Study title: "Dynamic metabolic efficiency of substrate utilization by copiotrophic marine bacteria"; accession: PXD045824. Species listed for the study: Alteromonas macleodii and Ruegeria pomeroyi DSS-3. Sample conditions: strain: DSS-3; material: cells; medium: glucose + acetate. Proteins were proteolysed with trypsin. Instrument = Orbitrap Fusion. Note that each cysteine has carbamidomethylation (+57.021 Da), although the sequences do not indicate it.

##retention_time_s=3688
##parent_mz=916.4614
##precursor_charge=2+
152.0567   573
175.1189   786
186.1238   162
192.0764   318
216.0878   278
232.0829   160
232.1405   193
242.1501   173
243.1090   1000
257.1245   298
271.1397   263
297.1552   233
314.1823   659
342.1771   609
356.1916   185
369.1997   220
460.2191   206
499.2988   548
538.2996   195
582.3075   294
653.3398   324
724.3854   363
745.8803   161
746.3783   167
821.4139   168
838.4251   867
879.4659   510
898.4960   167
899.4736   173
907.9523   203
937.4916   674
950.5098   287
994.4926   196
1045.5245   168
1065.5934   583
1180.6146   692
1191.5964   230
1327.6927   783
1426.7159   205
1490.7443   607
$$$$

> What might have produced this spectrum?
GANVYFDKVNAAGGVHGR
Assignment confidence: 99%

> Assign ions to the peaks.
b3 at 243.1090; y9 at 838.4251; y1 at 175.1189; y13 at 1327.6927; y12 at 1180.6146; y10 at 937.4916; a4 at 314.1823; b4 at 342.1771; y14 at 1490.7443; y11 at 1065.5934; y8 at 724.3854; y7 at 653.3398; int NAA at 257.1245; y6 at 582.3075; y3 at 369.1997; precursor-NH3(2+) at 907.9523; b9 at 994.4926; y2 at 232.1405; int VNAA at 356.1916; y9-NH3 at 821.4139; y14(2+)+i at 746.3783; y14(2+) at 745.8803

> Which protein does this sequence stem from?
Branched-chain amino acid ABC transporter, periplasmic substrate-binding protein (SPO1846, Q5LSC2, Ruegeria pomeroyi), residues 55 to 72.

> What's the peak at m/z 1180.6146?
The m/z 1180.6146 peak is y12, meaning the last 12 residues (DKVNAAGGVHGR), charge 1+.

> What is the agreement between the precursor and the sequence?
The theoretical value, m/z 916.4635, yields a relative error of -2.3 ppm.